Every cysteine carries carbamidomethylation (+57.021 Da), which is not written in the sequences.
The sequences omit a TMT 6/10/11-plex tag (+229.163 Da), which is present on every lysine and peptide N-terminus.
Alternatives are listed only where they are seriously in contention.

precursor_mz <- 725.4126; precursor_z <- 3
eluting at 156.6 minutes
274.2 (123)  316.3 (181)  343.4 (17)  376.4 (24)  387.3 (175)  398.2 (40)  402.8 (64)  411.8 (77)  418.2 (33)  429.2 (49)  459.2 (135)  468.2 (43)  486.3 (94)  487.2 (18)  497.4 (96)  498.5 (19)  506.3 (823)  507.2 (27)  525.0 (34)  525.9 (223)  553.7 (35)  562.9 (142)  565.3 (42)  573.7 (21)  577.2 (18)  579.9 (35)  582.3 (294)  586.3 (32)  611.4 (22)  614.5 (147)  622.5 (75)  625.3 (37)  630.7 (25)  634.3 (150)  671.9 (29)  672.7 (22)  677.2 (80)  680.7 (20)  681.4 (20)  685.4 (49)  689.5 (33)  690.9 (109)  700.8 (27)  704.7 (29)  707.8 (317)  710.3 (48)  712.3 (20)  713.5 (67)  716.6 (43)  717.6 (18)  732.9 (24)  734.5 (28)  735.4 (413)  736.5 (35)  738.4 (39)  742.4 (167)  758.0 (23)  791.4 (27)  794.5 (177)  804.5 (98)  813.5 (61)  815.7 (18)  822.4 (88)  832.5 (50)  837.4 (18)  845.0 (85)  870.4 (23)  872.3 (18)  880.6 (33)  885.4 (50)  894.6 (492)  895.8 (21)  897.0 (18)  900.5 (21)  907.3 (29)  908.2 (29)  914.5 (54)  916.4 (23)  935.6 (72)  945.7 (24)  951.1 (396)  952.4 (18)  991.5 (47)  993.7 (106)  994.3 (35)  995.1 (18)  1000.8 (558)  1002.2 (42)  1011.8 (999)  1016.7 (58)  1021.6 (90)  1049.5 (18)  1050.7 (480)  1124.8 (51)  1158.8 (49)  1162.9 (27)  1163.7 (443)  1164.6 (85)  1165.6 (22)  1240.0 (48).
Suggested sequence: GMFGISIDLPTAQQVLVR, secure, 99%
Mods: only the fixed ones
Calculated monoisotopic mass: 2173.2132 Da
Precursor error: +1.3 ppm
Share of listed intensity explained: 73%
Backbone bonds with an ion: 14 of 17
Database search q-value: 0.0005
Precursor neutral mass: 2173.216 Da
Termini: one end was not made by the enzyme
Order taken from the database: G1-M2, G4-I5, I7-D8
Ion assignments:
- y(9), 1011.8
- y(9) 2+, 506.3
- b(17) 2+, 1000.8
- b(15) 2+, 894.6
- b(8), 1050.7
- b(9), 1163.7
- b(5), 735.4
- b(16) 2+, 951.1
- b(12)-H2O 2+, 707.8
- b(9) 2+, 582.3
- b(8) 2+, 525.9
- a(6), 794.5
- y(3), 387.3
- y(6), 742.4
- y(5), 614.5
- y(10) 2+, 562.9
- y(2), 274.2
- y(9)-H2O, 993.7
- b(6)-H2O, 804.5
- y(9)-H2O 2+, 497.4
- y(4), 486.3
- b(6), 822.4
- b(9) M+1, 1164.6
- b(14) 2+, 845.0
- y(12) 2+, 677.2
- y(7), 813.5
- y(8), 914.5
- y(10), 1124.8
- b(3), 565.3
- b(5) M+1, 736.5
- b(2), 418.2
- y(4) M+1, 487.2

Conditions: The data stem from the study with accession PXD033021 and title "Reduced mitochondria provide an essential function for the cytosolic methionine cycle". Taxonomy: Paratrimastix pyriformis. Sample conditions: material: cells; tmt channels: differential centrifugation subcellular fractions (LOPIT). Proteins were proteolysed with trypsin. Acquisition details: instrument Orbitrap Fusion, fragmentation CID. Fragments were measured at unit resolution, so match them within 0.5 m/z.